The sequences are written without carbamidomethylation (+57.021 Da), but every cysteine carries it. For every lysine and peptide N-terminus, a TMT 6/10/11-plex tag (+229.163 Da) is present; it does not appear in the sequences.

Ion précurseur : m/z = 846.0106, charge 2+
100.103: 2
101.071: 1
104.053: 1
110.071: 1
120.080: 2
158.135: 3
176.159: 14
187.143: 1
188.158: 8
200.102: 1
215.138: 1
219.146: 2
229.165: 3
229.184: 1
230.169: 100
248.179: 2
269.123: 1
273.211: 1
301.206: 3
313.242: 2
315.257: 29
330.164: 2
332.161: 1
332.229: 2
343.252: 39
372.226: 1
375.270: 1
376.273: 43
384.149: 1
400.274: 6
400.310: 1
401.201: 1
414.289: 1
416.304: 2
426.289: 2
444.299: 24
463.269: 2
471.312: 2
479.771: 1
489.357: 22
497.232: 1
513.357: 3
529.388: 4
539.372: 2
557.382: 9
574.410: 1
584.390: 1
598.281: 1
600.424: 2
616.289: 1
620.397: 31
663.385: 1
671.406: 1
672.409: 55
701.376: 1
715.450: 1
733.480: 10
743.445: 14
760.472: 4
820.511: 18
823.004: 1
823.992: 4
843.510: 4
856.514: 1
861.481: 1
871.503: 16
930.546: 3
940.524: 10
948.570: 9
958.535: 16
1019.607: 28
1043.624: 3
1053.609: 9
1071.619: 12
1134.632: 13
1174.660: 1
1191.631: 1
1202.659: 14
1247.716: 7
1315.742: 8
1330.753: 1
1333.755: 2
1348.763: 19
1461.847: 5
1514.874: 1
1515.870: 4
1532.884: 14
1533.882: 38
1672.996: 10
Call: ITLDAQSIMLK (99%)
Precursor mass error: -2.3 ppm | Explained intensity: 78% | Bond coverage: 10 of 10 | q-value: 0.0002 | Protein's organism: Nematostella vectensis | Observed mass: 1690.007 Da | Order not fixed by the main ion series: none
Identified fragments: 376.27: y1, 489.36: y2, 620.40: y3, 733.48: y4, 820.51: y5, 948.57: y6, 1019.61: y7, 1134.63: y8, 1247.72: y9, 1348.76: y10, 343.25: b1, 444.30: b2, 557.38: b3, 672.41: b4, 743.45: b5, 871.50: b6, 958.54: b7, 1071.62: b8, 1202.66: b9, 1315.74: b10, 1330.75: y10-H2O, 426.29: b2-H2O, 539.37: b3-H2O, 940.52: b7-H2O, 1053.61: b8-H2O, 315.26: a1, 416.30: a2, 529.39: a3, 715.45: a5, 843.51: a6, 930.55: a7, 1043.62: a8, 1174.66: a9, 187.14: internal TL-CO, 200.10: internal AQ, 215.14: internal TL, 330.16: internal TLD, 332.16: internal SIM, 401.20: internal TLDA, 101.07: immonium Q, 104.05: immonium M, 230.17: cleaved tag

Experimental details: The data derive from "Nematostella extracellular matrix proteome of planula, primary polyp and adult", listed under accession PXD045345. The specimen is from Nematostella vectensis. The study defines the extracellular matrix proteome (matrisome) of the sea anemone Nematostella vectensis and how it changes across life stages. Decellularized mesoglea from planula larvae (3 dpf), primary polyps (10 dpf) and adults was analysed in biological triplicates by TMT9plex quantitative proteomics with high pH fractionation. Experimental condition: material: decellularized mesoglea (extracellular matrix). The digest was prepared with trypsin. Instrument used: Q Exactive.